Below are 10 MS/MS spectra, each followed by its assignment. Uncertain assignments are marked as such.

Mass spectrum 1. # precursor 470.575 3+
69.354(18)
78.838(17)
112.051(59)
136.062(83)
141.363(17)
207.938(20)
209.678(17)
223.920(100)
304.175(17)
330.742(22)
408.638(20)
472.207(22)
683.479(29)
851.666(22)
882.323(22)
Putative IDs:
* IENDPDFYKIR, 60%
Neutral mass: 1408.703 Da
Peaks accounted for:
472.21  b4

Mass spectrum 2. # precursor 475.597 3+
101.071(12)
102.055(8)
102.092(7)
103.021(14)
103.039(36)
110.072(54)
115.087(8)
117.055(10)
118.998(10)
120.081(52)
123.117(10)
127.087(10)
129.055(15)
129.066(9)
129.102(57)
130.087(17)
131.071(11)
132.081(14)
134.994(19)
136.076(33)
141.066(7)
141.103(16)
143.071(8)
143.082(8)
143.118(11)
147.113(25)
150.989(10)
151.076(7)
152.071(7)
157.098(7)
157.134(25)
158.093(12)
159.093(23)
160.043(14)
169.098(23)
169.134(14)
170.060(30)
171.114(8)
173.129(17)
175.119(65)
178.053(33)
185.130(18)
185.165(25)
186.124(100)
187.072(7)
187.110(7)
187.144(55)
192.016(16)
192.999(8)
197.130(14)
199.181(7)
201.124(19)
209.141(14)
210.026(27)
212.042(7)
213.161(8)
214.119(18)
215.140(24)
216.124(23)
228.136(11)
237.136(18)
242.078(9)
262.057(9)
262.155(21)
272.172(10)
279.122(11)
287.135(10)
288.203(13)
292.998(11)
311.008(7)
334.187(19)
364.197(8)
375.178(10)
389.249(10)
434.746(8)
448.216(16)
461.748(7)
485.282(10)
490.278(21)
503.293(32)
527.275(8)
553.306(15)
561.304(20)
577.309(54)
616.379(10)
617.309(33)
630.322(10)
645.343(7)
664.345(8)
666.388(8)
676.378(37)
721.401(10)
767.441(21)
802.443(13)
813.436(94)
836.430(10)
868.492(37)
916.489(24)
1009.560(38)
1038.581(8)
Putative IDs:
* IADSGLTTLSYKR, 90%
Calculated mass: 1423.7671 Da | Bond coverage: 7 of 12 | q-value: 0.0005 | Neutral mass: 1423.769 Da
Peaks accounted for:
136.08  imm(Y)
157.13  a2
158.09  y1-NH3
175.12  y1
185.13  b2
434.75  y7^2
553.31  y4
666.39  y5
767.44  y6
868.49  y7
1038.58  y9

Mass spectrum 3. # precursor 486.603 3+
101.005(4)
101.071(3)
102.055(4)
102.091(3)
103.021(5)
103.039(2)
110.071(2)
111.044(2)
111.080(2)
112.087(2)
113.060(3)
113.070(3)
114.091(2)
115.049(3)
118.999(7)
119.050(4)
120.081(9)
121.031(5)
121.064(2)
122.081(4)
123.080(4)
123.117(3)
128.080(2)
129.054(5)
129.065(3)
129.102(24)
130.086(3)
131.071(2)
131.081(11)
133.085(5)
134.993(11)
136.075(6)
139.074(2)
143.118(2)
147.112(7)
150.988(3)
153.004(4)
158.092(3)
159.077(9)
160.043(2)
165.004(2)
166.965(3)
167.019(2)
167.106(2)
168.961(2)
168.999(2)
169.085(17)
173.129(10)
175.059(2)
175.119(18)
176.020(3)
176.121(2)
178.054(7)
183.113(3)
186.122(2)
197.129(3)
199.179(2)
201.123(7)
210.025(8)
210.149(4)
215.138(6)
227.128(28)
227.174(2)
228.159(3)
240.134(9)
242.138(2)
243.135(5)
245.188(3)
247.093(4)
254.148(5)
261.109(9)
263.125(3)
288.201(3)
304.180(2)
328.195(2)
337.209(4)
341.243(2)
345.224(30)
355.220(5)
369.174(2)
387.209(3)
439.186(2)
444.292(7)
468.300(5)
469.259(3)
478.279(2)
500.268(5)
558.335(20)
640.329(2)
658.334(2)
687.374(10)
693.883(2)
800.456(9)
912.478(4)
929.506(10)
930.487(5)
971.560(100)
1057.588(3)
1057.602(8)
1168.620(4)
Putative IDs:
* ASLEKELENVGIR, 99%
Calculated mass: 1456.7886 Da | Bond coverage: 11 of 12 | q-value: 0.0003 | Neutral mass: 1456.787 Da
Peaks accounted for:
102.06  imm(E)
112.09  imm(R-NH3)
131.08  a2
158.09  y1-NH3
159.08  b2
175.12  y1
176.12  y1 M+1
254.15  b3-H2O
288.20  y2
328.20  y3-NH3
345.22  y3
444.29  y4
500.27  int LEKE
558.34  y5
640.33  b6-H2O
658.33  b6
687.37  y6
693.88  y12^2
800.46  y7
912.48  y8-NH3
929.51  y8
1057.60  y9
1168.62  y10-H2O

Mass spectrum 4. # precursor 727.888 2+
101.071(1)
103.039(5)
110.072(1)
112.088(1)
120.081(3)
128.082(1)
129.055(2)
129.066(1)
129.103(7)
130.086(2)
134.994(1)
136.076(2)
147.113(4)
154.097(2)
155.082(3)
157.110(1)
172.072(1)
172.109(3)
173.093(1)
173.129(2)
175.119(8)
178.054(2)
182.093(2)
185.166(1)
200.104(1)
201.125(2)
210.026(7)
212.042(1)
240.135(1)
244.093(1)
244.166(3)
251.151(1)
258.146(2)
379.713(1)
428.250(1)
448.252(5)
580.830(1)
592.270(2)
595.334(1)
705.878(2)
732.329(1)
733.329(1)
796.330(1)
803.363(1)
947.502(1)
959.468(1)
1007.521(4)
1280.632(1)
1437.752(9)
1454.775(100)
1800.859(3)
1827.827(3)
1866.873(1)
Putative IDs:
* RAPGNVPLSDTTAR, 60%
Neutral mass: 1453.761 Da
Peaks accounted for:
112.09  imm(R-NH3)
157.11  y1-H2O
175.12  y1
448.25  y4
595.33  b6
1007.52  b10
1454.78  p

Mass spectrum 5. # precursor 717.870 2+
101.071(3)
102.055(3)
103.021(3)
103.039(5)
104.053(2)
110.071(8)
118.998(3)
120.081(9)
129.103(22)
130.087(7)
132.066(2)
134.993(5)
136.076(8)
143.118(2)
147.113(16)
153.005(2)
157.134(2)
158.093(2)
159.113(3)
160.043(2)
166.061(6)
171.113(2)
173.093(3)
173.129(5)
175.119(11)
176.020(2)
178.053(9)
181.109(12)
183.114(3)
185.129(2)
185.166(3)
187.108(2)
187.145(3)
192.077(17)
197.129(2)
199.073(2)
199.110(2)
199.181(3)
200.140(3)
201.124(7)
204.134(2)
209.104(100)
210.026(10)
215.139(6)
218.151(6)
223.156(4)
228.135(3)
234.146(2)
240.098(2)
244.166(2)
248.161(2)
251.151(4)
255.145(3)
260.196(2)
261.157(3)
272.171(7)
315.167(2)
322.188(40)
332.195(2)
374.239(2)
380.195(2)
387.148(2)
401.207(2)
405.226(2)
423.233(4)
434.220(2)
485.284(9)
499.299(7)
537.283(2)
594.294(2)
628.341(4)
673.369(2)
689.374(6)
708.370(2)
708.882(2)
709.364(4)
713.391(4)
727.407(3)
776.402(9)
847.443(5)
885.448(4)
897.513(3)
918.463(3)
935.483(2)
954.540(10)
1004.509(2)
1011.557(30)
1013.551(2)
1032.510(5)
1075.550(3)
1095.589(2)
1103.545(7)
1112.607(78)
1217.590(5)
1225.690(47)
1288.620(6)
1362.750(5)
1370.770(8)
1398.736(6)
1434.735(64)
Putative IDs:
* (ac)-SEQLRQTFANAK, 90%
Calculated mass: 1433.7263 Da | Bond coverage: 6 of 11 | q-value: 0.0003 | Neutral mass: 1433.725 Da
Peaks accounted for:
101.07  imm(Q)
102.06  a1
120.08  imm(F)
129.10  y1-H2O
130.09  y1-NH3
147.11  y1
200.14  y2-H2O
201.12  y2-NH3
218.15  y2
315.17  y3-NH3
332.20  y3
387.15  b3
434.22  b7-H2O^2
709.36  p-NH3^2
885.45  b7
918.46  y8-NH3
1004.51  a8
1032.51  b8
1075.55  a9
1103.55  b9
1217.59  b10
1288.62  b11
1434.74  p

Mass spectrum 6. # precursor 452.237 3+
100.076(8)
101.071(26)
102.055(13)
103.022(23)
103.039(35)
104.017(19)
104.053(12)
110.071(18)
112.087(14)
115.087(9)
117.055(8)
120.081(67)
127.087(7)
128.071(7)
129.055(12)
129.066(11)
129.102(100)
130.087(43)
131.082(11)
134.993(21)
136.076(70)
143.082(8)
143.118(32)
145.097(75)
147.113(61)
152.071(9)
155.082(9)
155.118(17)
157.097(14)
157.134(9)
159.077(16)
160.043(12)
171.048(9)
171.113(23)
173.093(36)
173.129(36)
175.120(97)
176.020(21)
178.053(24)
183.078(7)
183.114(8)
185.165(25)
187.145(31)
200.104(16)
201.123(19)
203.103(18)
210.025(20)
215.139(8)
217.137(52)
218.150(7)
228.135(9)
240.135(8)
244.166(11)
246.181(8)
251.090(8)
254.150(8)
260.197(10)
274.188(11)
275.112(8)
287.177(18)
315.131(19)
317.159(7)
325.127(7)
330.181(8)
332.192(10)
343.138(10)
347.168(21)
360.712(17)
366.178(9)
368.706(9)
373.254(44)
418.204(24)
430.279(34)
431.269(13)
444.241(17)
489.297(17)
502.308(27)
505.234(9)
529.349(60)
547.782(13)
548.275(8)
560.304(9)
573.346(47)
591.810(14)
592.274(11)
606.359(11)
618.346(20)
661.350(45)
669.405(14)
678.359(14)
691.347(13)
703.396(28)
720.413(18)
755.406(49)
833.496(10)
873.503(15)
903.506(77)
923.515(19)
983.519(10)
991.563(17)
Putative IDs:
* TAAQDIHETQLK, 99%
Calculated mass: 1353.6888 Da | Bond coverage: 7 of 11 | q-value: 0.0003 | Neutral mass: 1353.689 Da
Peaks accounted for:
101.07  imm(Q)
102.06  imm(E)
110.07  imm(H)
129.10  y1-H2O
130.09  y1-NH3
145.10  a2
147.11  y1
155.08  b2-H2O
173.09  b2
260.20  y2
489.30  y4
547.78  y9-NH3^2
591.81  y10^2
618.35  y5
755.41  y6
983.52  y8

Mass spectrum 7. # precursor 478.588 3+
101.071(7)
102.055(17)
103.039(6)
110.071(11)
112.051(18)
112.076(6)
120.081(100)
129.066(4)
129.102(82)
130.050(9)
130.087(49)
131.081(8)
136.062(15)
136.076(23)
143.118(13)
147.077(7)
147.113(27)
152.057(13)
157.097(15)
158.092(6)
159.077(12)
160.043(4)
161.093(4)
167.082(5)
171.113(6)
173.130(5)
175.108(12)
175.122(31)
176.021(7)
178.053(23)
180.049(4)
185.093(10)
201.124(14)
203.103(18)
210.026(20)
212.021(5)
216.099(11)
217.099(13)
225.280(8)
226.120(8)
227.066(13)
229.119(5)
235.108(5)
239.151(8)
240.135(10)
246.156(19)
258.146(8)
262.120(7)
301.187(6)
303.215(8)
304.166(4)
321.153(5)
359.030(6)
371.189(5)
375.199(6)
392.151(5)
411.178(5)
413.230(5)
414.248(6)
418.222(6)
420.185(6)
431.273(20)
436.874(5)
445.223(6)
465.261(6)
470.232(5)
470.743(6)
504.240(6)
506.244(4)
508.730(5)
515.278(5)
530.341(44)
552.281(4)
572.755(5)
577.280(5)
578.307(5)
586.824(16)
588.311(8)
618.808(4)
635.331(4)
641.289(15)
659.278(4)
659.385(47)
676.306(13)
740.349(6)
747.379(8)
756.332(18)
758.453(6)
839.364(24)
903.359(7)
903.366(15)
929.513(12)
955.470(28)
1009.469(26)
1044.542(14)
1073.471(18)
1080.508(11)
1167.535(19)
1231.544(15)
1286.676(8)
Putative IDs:
* FNKDGNVEVQKR, 99%
Calculated mass: 1432.7423 Da | Bond coverage: 10 of 11 | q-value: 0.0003 | Neutral mass: 1432.742 Da
Peaks accounted for:
101.07  imm(Q)
102.06  imm(E)
120.08  imm(F)
158.09  y1-NH3
175.12  y1
262.12  b2
303.22  y2
414.25  y3-NH3
431.27  y3
465.26  y8^2
530.34  y4
578.31  y10-NH3^2
586.82  y10^2
635.33  y11-NH3^2
659.28  b6-NH3
659.39  y5
676.31  b6
758.45  y6
929.51  y8
1044.54  y9
1286.68  y11

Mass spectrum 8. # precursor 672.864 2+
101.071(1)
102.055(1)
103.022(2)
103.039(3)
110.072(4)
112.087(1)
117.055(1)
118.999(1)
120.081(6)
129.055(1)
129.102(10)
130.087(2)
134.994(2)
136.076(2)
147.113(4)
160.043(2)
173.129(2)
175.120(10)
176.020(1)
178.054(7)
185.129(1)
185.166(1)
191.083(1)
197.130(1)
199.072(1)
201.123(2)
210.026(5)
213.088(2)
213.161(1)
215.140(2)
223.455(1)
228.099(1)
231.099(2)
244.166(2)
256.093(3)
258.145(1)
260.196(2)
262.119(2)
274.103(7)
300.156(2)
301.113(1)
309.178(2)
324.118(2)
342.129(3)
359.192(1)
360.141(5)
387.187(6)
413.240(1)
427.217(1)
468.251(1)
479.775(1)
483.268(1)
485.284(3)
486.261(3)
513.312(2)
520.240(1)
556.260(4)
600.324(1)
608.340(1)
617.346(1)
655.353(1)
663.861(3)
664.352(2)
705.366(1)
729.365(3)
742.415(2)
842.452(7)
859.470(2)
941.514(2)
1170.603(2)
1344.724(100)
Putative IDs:
* (ac)-SSGLVLENTARR, 99%
Calculated mass: 1343.7157 Da | Bond coverage: 6 of 11 | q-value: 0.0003 | Neutral mass: 1343.713 Da
Peaks accounted for:
102.06  a1
112.09  imm(R-NH3)
175.12  y1
199.07  b2-H2O
256.09  b3-H2O
258.15  int SGL
274.10  b3
359.19  a4
387.19  b4
468.25  b5-H2O
479.78  y8^2
486.26  b5
600.32  y5-NH3
608.34  y11^2
617.35  y5
663.86  p-H2O^2
664.35  p-NH3^2
729.37  y6-NH3
842.45  y7-NH3
859.47  y7
941.51  y8-NH3
1170.60  b11
1344.72  p

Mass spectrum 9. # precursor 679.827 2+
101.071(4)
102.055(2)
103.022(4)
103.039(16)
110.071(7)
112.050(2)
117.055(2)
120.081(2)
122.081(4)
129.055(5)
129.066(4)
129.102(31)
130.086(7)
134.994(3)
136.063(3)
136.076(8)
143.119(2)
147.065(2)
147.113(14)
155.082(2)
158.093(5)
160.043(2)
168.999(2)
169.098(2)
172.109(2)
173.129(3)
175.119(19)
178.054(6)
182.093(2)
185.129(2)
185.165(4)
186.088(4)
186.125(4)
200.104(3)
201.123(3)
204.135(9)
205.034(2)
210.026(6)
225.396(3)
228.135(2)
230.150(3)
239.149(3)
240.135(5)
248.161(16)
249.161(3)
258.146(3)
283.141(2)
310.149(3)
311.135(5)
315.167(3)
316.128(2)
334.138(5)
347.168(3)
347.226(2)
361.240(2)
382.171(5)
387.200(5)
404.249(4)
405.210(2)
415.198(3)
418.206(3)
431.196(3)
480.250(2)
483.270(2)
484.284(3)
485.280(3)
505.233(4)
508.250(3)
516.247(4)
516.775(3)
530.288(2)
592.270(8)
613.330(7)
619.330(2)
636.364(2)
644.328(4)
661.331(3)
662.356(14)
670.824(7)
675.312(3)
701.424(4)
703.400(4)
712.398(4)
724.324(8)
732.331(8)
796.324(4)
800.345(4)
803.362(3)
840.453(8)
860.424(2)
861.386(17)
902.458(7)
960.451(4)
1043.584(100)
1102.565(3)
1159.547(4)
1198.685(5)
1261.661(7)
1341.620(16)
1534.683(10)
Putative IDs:
* QAGAAVHSEGFER, 99%
Calculated mass: 1357.6375 Da | Bond coverage: 7 of 12 | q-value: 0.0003 | Neutral mass: 1357.639 Da
Peaks accounted for:
101.07  a1
102.06  imm(E)
110.07  imm(H)
120.08  imm(F)
158.09  y1-NH3
172.11  a2
175.12  y1
182.09  b2-H2O
200.10  b2
310.15  b4-H2O
311.14  b4-NH3
382.17  b5-NH3
431.20  y7^2
508.25  y4
516.25  y9^2
670.82  p-H2O^2
724.32  y6
861.39  y7
960.45  y8
1159.55  y11

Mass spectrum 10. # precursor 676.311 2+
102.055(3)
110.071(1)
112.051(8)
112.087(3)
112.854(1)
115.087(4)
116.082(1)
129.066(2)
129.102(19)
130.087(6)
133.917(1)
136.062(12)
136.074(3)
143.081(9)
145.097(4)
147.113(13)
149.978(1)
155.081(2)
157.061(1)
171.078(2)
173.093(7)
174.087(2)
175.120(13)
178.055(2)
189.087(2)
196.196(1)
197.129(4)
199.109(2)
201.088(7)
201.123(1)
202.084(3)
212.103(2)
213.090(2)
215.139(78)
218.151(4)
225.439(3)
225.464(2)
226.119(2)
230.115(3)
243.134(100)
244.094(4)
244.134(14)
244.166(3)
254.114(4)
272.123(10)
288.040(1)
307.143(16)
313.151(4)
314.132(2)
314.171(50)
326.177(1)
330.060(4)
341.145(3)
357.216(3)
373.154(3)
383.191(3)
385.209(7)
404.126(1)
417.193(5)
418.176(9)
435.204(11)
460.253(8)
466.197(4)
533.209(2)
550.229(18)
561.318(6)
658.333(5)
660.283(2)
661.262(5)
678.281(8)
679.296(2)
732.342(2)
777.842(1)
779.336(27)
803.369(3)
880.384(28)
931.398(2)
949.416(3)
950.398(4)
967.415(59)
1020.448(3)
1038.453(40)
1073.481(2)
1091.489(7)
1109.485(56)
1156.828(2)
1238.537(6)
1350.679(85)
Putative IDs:
* IEAASTTQDQC(cam)K, 99%
Calculated mass: 1350.6085 Da | Bond coverage: 10 of 11 | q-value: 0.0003 | Neutral mass: 1350.607 Da
Peaks accounted for:
102.06  imm(E)
115.09  int AA-CO
129.10  y1-H2O
130.09  y1-NH3
143.08  int AA
147.11  y1
171.08  int ST-H2O
173.09  int EA-CO
189.09  int ST
201.09  int EA
212.10  int TQ-H2O
215.14  a2
230.12  int TQ
243.13  b2
244.09  int QD
254.11  int EAA-H2O
272.12  int EAA
307.14  y2
314.17  b3
357.22  a4
385.21  b4
404.13  int DQC(cam)
417.19  y3-H2O
418.18  y3-NH3
435.20  y3
550.23  y4
660.28  y5-H2O
661.26  y5-NH3
779.34  y6
880.38  y7
967.42  y8
1020.45  y9-H2O
1038.45  y9
1109.49  y10
1238.54  y11

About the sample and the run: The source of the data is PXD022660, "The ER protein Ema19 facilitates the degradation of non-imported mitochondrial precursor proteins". Species in the dataset: Chlamydomonas reinhardtii and Saccharomyces cerevisiae. Digestion was done with trypsin. Data acquired on Q Exactive HF. Fragments with a clear isotope pattern were recalculated as singly charged ions.